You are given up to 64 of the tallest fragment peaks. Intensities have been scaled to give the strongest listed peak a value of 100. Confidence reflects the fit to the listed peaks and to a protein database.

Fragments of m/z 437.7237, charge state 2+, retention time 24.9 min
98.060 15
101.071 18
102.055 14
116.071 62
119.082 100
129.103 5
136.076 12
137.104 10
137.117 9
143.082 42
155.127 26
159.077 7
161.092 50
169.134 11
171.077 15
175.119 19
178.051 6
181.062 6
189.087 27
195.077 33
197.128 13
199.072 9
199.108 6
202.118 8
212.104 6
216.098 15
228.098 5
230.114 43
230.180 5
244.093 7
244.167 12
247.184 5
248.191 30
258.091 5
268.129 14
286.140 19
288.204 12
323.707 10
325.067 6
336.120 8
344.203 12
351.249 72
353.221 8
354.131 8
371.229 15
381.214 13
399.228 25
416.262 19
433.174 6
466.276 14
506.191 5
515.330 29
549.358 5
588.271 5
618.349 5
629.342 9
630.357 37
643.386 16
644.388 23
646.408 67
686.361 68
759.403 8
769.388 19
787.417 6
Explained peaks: 136.076: Y immonium, 137.117: y1-H2O, 155.127: y1, 161.092: a2, 171.077: b2-H2O, 189.087: b2, 228.098: b3-H2O, 336.120: internal GYD, 351.249: y3, 433.174: internal GYDP, 466.276: y4, 506.191: b5-H2O, 629.342: y5, 686.361: y6, 787.417: y7
Best candidate: STGYDPVK[Label:13C(6)15N(2)] (near certain)
Mods: a heavy SILAC label on K8 | Chemical formula: C32[13C]6H59N7[15N]2O14 | Calculated mass: 873.4323 Da | Precursor mass error: +0.6 ppm | Backbone bonds with an ion: 6 of 7 | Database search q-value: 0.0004 | Precursor neutral mass: 873.433 Da

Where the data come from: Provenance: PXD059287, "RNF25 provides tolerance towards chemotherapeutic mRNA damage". Sample: Homo sapiens. Sample conditions: strain: HAP1; material: cells; dose: 5 µM; time: 4 hours; extract: diGly (ubiquitin remnant) peptide enrichment. Protein digestion was performed with trypsin. Note that the data were acquired on Q Exactive Plus with HCD fragmentation.